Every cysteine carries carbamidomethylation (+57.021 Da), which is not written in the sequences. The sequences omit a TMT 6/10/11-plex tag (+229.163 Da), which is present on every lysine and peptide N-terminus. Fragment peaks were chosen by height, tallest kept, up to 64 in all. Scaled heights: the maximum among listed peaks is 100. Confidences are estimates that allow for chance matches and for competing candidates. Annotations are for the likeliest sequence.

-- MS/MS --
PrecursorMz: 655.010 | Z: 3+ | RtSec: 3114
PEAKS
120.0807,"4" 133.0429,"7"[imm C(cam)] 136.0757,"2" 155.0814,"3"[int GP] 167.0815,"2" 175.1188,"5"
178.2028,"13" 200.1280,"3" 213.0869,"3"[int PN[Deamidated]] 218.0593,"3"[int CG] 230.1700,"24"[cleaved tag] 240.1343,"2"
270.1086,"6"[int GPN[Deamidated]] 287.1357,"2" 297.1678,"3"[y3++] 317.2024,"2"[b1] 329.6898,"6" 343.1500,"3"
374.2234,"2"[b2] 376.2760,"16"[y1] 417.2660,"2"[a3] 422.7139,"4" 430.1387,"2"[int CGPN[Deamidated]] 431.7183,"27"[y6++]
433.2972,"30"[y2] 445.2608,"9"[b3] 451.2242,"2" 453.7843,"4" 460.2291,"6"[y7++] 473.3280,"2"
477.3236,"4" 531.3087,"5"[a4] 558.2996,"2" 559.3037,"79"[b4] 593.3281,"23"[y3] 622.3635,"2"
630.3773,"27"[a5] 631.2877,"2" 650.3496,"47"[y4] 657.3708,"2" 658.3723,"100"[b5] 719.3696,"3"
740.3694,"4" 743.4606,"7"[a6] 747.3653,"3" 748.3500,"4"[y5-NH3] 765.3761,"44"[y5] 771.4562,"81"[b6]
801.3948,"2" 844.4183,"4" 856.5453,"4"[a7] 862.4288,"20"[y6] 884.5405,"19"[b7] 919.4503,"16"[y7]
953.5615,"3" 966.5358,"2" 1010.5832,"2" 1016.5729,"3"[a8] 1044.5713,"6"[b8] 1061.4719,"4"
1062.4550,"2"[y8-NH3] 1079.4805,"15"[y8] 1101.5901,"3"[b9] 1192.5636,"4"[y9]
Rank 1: SGANVLICGPN[Deamidated]GCGK (0.99)
Elemental formula: C76[13C]8H141N21[15N]2O26S2
Calculated mass: 1962.0069 Da
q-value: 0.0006
From protein: ATP-binding cassette sub-family D member 3 (Abcd3, P55096)
Protein positions: 465-479
Taxon: Mus musculus

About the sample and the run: The origin of the sample is Mus musculus. The sample: run type: fraction series; material: liver; genotype: Hlcs floxed; time: 24 h fasted; tmt mix: eGFP-injected control and iCre-injected Hlcs liver knockout; fraction: 5. Proteolytic enzyme: trypsin. These are HCD spectra acquired on Orbitrap Fusion Lumos.